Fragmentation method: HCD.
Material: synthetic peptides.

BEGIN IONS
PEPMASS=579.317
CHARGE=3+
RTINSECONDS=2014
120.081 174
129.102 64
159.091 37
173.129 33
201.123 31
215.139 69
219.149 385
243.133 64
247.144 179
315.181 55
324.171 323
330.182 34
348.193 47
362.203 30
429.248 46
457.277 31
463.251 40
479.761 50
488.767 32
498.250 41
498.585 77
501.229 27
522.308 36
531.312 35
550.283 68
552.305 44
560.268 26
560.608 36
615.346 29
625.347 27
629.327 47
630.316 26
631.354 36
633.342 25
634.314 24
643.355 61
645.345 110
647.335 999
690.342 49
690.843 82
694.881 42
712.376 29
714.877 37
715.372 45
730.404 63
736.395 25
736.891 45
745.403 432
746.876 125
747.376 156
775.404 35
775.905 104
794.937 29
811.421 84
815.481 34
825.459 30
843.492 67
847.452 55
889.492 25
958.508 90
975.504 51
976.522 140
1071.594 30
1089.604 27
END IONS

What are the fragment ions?
| m/z | ion |
|---|---|
| 362.20 | y3 +SQK |
| 463.25 | y4 +T |
| 550.28 | y5 +S |
| 647.34 | y6 +P |
| 324.17 | y6++ |
| 847.45 | y8 +SI |
| 975.50 | y9 +Q |
| 552.31 | y10++ +K |
| 645.35 | y11++ +W |
| 694.88 | y12++ +V |
| 745.40 | y13++ +T |
| 794.94 | y14++ +V |
| 247.14 | b2 +FV |
| 348.19 | b3 +T |
| 633.34 | b5 +VW |
| 889.49 | b7 +KQ |
| 976.52 | b8 +S |
| 488.77 | b8++ |
| 1089.60 | b9 +I |
| 129.10 | y1-H2O |
| 629.33 | y6-H2O |
| 736.40 | y13-H2O++ |
| 736.89 | y13-NH3++ |
| 330.18 | b3-H2O |
| 429.25 | b4-H2O |
| 958.51 | b8-H2O |
| 479.76 | b8-H2O++ |
| 1071.59 | b9-H2O |
| 219.15 | a2 |
| 173.13 | VT-CO internal |
| 201.12 | VT internal |
| 315.18 | WK internal |
| 457.28 | KQSI internal |
| 501.23 | PSTSQ internal |
| 120.08 | immonium F |
| 159.09 | immonium W |

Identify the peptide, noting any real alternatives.
FVTVWKQSIPSTSQK (99%)

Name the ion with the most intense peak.
m/z 647.335, ion y6, the last 6 residues (PSTSQK), charge 1+.